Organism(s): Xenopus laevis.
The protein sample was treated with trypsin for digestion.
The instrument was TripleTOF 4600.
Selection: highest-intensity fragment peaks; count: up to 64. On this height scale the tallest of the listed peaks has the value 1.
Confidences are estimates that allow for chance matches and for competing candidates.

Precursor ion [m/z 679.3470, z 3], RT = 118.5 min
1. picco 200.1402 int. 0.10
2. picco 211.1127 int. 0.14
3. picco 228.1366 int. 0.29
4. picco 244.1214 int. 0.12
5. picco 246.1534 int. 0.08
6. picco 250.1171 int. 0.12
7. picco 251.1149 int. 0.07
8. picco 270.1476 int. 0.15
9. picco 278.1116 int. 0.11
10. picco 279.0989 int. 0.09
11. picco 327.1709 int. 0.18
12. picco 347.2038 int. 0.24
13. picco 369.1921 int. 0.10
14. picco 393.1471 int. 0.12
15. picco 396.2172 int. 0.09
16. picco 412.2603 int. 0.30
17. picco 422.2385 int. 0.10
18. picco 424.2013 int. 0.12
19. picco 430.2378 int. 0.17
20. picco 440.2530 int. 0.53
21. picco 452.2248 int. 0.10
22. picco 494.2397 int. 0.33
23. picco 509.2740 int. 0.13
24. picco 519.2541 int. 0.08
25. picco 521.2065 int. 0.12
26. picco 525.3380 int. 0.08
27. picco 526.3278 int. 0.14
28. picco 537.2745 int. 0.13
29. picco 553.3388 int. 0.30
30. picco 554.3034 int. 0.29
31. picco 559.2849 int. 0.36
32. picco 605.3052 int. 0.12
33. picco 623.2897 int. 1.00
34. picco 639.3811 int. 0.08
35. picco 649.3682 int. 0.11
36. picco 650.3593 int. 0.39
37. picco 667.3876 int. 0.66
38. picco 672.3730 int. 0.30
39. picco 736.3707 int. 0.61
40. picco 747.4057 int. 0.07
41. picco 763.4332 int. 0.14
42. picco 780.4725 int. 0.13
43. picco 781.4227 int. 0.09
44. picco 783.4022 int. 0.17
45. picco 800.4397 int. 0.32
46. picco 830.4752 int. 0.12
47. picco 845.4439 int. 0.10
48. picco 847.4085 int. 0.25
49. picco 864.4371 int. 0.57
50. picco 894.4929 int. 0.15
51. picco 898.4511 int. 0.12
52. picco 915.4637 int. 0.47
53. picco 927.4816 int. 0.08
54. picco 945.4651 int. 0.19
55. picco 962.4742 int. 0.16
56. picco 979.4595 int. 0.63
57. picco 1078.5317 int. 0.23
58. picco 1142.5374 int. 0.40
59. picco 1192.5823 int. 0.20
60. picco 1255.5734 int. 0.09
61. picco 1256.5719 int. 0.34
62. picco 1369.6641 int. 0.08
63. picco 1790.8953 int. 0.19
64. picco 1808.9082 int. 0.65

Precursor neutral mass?
Subtract 1.00728 from the m/z and multiply the result by 3: 2035.019 Da.

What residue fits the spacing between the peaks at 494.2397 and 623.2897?
A gap of 129.0500 fits glutamate (E), residue mass 129.0426.

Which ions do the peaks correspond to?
{"y2": 246.1534, "y3": 347.2038, "y4": 494.2397, "y5": 623.2897, "y6": 736.3707, "y7": 864.4371, "y8": 979.4595, "y9": 1142.5374, "y10": 1256.5719, "y11": 1369.6641, "y16": 1808.9082, "b2": 228.1366, "b4": 396.2172, "b6": 554.3034, "b7": 667.3876, "b8": 780.4725, "b9": 894.4929, "b16": 1790.8953, "y6-CH4SO": 672.3730, "y7-CH4SO": 800.4397, "y7-NH3": 847.4085, "y7-NH3++": 424.2013, "y8-CH4SO": 915.4637, "y9-CH4SO": 1078.5317, "b2-NH3": 211.1127, "b6-NH3": 537.2745, "b7-H2O": 649.3682, "b7-NH3": 650.3593, "b8-NH3": 763.4332, "a2": 200.1402, "internal PAT": 270.1476, "internal YD": 279.0989, "internal PATG": 327.1709, "internal NYD": 393.1471, "internal PATGL": 440.2530, "internal NYDQ": 521.2065, "internal PATGLI": 553.3388}

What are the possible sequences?
LNPATGLINYDQLEM[+15.9949]TAR (0.99)

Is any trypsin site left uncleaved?
Count: 0.